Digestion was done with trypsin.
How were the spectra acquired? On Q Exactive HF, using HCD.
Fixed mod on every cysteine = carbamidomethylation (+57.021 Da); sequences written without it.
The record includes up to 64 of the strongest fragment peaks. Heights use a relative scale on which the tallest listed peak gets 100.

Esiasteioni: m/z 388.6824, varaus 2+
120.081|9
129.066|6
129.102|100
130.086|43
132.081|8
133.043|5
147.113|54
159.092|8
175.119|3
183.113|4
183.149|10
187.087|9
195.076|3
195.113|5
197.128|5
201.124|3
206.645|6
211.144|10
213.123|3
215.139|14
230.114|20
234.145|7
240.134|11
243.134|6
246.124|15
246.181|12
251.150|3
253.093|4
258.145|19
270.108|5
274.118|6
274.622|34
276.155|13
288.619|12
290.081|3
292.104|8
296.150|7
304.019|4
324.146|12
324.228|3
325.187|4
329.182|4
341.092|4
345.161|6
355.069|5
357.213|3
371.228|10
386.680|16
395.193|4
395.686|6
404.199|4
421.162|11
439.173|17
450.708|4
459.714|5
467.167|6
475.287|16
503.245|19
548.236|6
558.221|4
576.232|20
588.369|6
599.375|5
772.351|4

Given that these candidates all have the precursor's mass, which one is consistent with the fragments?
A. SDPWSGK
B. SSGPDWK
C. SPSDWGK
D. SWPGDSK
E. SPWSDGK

Selected: D, SWPGDSK.

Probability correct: 95%
Fragment annotation: 129.102 (y1-18), 147.113 (y1), 130.086 (y1-17), 503.245 (y5), 246.124 (a2), 159.092 (Imm-W), 234.145 (y2), 274.118 (b2), 345.161 (y6^2+), 270.108 (int PGD)
Probably mixed in: HWDHLTQVK, charge 3, m/z 388.54; its peaks: 246.181 (y2), 324.146 (b2), 439.173 (b3), 475.287 (y4), 576.232 (b4), 588.369 (y5)